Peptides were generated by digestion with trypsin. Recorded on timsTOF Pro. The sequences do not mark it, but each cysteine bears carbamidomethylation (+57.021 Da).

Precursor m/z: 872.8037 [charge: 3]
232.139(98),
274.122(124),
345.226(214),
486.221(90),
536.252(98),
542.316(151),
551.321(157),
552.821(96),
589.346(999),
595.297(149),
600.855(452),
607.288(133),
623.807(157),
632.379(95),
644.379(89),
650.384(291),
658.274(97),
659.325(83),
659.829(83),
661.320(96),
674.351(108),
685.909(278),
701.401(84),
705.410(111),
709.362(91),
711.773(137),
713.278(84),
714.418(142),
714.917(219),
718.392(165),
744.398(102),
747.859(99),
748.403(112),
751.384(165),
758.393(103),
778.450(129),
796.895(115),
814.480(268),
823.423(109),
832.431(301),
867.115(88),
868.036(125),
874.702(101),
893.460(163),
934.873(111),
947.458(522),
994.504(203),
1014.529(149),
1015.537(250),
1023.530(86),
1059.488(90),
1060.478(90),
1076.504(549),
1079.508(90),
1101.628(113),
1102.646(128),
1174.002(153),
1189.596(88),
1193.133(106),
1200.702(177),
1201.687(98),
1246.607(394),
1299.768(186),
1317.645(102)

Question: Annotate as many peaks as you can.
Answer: 232.14 is y_2+ +GR, 345.23 is y_3+ +L, 589.35 is y_5+ +PF, 718.39 is y_6+ +E, 832.43 is y_7+ +N, 947.46 is y_8+ +N(deam), 1076.50 is y_9+ +E, 1189.60 is y_10+ +L, 595.30 is y_10++, 1246.61 is y_11+ +G, 623.81 is y_11++, 1317.65 is y_12+ +A, 659.33 is y_12++, 758.39 is y_14++ +VV, 701.40 is b_6+, 814.48 is b_7+ +L, 1101.63 is b_10+ +TSV, 551.32 is b_10++, 1200.70 is b_11+ +V, 600.86 is b_11++, 1299.77 is b_12+ +V, 650.38 is b_12++, 685.91 is b_13++ +A, 714.42 is b_14++ +G, 1014.53 is b_19++, 1193.13 is b_22++ +PFL, 1059.49 is y_9-NH3+, 893.46 is y_17-NH3++, 542.32 is b_10-H2O++, 705.41 is b_14-H2O++, 659.83 is y_12++ 13C, 714.92 is b_14++ 13C

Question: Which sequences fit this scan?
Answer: TKFNPLLTSVVVAGLEN(deam)NEPFLGR
ID confidence: 95%
Alternative assignments: TKFNPLLTSVVVAGLENN(deam)EPFLGR (5%)
The doubt is over which residue is modified.

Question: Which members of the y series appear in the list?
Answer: y2, y3, y5, y6, y7, y8, y9, y10, y11, y12 and y14.

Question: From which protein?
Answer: Proteasome subunit beta (EDS130_LOCUS7948, A0A813X6N8, Adineta ricciae), residues 147 to 170; the same sequence is also encoded elsewhere (other genes: 1).

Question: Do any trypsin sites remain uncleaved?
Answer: missed=1; after K2.

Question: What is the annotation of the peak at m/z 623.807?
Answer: What appears at m/z 623.807 is y_11++, namely the last 11 residues (GLENNEPFLGR), charge 2+.